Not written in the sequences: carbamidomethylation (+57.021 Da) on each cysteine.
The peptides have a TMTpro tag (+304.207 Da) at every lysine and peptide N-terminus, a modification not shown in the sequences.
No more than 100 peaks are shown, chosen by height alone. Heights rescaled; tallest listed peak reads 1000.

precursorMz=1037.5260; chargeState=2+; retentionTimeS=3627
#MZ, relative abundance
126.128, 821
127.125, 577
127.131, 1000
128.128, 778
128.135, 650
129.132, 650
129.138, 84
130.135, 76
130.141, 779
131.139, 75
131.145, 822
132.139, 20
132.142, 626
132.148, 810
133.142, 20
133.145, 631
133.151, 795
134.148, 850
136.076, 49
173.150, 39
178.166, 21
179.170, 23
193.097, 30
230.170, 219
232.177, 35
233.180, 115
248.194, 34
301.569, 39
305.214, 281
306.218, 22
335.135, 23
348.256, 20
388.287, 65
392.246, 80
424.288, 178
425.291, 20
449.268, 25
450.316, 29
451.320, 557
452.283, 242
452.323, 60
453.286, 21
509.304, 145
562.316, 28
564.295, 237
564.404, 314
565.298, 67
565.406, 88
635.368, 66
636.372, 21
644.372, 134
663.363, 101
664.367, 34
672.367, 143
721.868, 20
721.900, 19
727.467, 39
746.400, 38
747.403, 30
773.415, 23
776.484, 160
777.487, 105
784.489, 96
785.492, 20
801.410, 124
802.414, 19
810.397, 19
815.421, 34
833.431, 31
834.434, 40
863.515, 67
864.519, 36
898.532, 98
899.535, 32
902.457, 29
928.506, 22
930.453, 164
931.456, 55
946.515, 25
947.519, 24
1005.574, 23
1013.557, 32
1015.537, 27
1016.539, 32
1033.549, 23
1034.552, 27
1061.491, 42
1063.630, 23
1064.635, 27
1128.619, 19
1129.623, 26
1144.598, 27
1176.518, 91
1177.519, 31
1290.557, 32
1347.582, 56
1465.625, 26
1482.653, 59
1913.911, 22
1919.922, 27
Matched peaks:
* 127.131 = reporter ion
* 134.148 = reporter ion
* 131.145 = reporter ion
* 126.128 = reporter ion
* 132.148 = reporter ion
* 133.151 = reporter ion
* 130.141 = reporter ion
* 128.128 = reporter ion
* 128.135 = reporter ion
* 129.132 = reporter ion
* 133.145 = reporter ion
* 132.142 = reporter ion
* 127.125 = reporter ion
* 451.320 = y1
* 564.404 = y2
* 305.214 = tag ion
* 452.283 = b1
* 564.295 = y7-NH3++
* 424.288 = a1
* 930.453 = b5
* 509.304 = b2
* 672.367 = b3
* 644.372 = a3
* 801.410 = b4
* 898.532 = y5
* 784.489 = y4
* 1176.518 = b7
* 565.406 = y2 isotope
* 129.138 = reporter ion
* 130.135 = reporter ion
* 131.139 = reporter ion
* 452.323 = y1 isotope
* 1347.582 = b9
* 931.456 = b5 isotope
* 136.076 = imm. Y
* 1061.491 = b6
* 727.467 = y3
* 1013.557 = y6
* 899.535 = y5 isotope
* 1290.557 = b8
* 1177.519 = b7 isotope
* 902.457 = a5
* 1144.598 = y7
* 773.415 = a4
* 335.135 = NGY internal
* 306.218 = tag ion isotope
* 453.286 = b1 isotope
* 425.291 = a1 isotope
* 785.492 = y4 isotope
* 132.139 = reporter ion
* 133.142 = reporter ion
* 802.414 = b4 isotope
Candidate: FGYEEMDNGYLK
Assignment confidence: 0.99
Other possibilities: -
Mods: only the fixed ones | Elemental formula: C82[13C]14H142N16[15N]4O28S | Matched intensity: 87% | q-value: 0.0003 | Protein: Peroxisomal acyl-coenzyme A oxidase 1 (Acox1, P07872) | Location: 230-241 | Taxon: Rattus norvegicus | Precursor neutral mass: 2073.037 Da | Residues the ladder does not order: none

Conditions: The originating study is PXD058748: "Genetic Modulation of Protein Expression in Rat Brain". In terms of species, the sample is from Rattus norvegicus. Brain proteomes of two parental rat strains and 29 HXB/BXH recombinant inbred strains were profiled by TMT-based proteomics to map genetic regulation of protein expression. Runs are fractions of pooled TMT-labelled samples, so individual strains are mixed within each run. The digestion used trypsin. Mass spectrometer: Orbitrap Fusion. Fragmentation method: HCD.